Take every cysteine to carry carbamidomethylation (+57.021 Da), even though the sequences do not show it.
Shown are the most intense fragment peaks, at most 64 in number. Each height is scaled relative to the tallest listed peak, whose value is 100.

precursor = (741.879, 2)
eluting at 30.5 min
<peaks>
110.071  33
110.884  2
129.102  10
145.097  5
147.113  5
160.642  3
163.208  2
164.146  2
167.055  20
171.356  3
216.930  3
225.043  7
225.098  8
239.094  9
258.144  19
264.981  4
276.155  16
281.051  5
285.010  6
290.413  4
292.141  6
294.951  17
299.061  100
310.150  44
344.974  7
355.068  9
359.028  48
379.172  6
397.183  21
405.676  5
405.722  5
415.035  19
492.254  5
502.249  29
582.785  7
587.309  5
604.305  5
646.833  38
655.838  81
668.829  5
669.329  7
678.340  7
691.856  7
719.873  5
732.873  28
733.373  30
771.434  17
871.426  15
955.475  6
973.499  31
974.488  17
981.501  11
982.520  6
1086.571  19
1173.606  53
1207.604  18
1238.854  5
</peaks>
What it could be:
- TAHSISDRLPEEK	0.99
Chemical formula: C62H103N19O23 | Monoisotopic mass: 1481.7474 Da | Intensity explained: 62% | Source protein: Ribonuclease P protein subunit p21 (RPP21, Q9H633) | Organism: Homo sapiens | Neutral mass: 1481.743 Da | Residues whose order the peaks leave open: T1-A2, S6-D7, R8-L9, P10-E11
Matched peaks: 110.07 = H immonium; 129.10 = y1-H2O; 145.10 = a2; 147.11 = y1; 225.10 = internal HS; 258.14 = y2-H2O; 276.16 = y2; 292.14 = b3-H2O; 310.15 = b3; 379.17 = b4-H2O; 397.18 = b4; 492.25 = b5-H2O; 502.25 = y4; 587.31 = y10 2+; 604.31 = b11 2+; 646.83 = y11-H2O 2+; 655.84 = y11 2+; 668.83 = b12 2+; 669.33 = b12 2+ 13C; 732.87 = precursor-H2O 2+; 733.37 = precursor-NH3 2+; 771.43 = y6; 955.48 = y8-H2O; 973.50 = y8; 981.50 = b9; 1086.57 = y9; 1173.61 = y10; 1207.60 = b11

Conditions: The origin of the sample is Homo sapiens. Fragmentation mode: HCD.